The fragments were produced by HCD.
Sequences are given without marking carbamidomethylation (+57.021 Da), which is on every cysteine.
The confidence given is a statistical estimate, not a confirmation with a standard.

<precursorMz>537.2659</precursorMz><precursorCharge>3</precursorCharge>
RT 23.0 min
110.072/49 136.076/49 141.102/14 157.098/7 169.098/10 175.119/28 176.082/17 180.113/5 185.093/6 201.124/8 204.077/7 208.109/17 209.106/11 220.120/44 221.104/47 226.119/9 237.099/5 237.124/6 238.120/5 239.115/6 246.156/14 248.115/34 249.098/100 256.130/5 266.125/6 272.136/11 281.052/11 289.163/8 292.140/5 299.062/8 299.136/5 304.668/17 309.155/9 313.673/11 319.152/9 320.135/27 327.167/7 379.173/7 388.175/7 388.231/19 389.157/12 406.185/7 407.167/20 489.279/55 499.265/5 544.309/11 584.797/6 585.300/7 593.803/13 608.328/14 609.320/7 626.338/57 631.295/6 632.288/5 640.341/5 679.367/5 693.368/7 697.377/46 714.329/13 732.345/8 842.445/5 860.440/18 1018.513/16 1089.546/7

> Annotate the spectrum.
175.119,y1 +R
289.163,y2 +N
388.231,y3 +V
489.279,y4 +T
626.338,y5 +H
313.673,y5^2
697.377,y6 +A
860.440,y7 +Y
1018.513,y9 +GT
1089.546,y10 +A
593.803,y11^2 +P
266.125,b2 +QH
272.136,y2-17
608.328,y5-18
304.668,y5-18^2
679.367,y6-18
584.797,y11-18^2
248.115,b2-18
249.098,b2-17
319.152,b3-18
320.135,b3-17
406.185,b4-18
407.167,b4-17
631.295,b7-18
732.345,b8-18
141.102,internal-PA-28
157.098,internal-SP-28
169.098,internal-PA
185.093,internal-SP
201.124,internal-TV
209.106,internal-HA
221.104,internal-HT-18
226.119,internal-PAG
238.120,internal-ASP-18
239.115,internal-HT
256.130,internal-ASP
327.167,internal-ASPA
110.072,imm. H
136.076,imm. Y
585.300,y11-18^2+i

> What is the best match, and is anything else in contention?
1) QHASPAGTYAHTVNR | secure, 99%